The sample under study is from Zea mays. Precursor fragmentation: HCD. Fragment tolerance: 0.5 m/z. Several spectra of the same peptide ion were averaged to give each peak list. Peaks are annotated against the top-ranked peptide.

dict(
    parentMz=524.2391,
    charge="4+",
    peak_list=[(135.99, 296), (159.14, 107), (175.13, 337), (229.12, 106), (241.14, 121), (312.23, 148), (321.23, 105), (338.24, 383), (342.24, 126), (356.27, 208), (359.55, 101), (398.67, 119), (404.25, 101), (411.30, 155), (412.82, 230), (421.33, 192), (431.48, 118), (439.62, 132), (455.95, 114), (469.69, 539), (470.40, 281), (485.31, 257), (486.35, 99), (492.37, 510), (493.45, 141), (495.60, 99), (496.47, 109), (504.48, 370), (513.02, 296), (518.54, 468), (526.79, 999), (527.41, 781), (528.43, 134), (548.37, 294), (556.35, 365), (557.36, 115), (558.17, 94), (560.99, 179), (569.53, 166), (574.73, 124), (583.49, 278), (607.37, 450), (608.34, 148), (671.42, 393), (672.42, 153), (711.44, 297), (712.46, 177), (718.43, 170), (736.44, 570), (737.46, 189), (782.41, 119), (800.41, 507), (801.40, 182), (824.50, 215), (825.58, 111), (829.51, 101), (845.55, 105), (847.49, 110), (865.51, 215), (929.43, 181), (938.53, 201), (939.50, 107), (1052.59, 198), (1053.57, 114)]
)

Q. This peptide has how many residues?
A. Residues: 17.

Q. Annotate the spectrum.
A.
| m/z | ion |
|---|---|
| 175.13 | b2+ or y1+ |
| 312.23 | b3+ |
| 321.23 | y2-NH3+ |
| 338.24 | y2+ |
| 356.27 | b6++ |
| 411.30 | b4+ |
| 412.82 | b7++ |
| 469.69 | b8++ |
| 485.31 | y3+ |
| 486.35 | y3+ iso1 |
| 526.79 | b9++ |
| 548.37 | b5+ |
| 556.35 | y4+ |
| 557.36 | y4+ iso1 |
| 583.49 | b10++ |
| 671.42 | y5+ |
| 672.42 | y5+ iso1 |
| 711.44 | b6+ |
| 782.41 | y6-H2O+ |
| 800.41 | y6+ |
| 801.40 | y6+ iso1 |
| 824.50 | b7+ |
| 825.58 | b7+ iso1 |
| 929.43 | y7+ |
| 938.53 | b8+ |
| 939.50 | b8+ iso1 |
| 1052.59 | b9+ |
| 1053.57 | b9+ iso1 |

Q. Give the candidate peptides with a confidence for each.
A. SSHVHYLNNLEEDAM[Oxidation]YR - very strong

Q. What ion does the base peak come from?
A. At m/z 526.79 the ion is b9++, which denotes the first 9 residues (SSHVHYLNN), charge 2+.

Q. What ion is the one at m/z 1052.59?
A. That's b9+ at m/z 1052.59, in other words the first 9 residues (SSHVHYLNN), charge 1+.

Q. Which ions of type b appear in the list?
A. b3, b4, b5, b6, b7, b8, b9 and b10.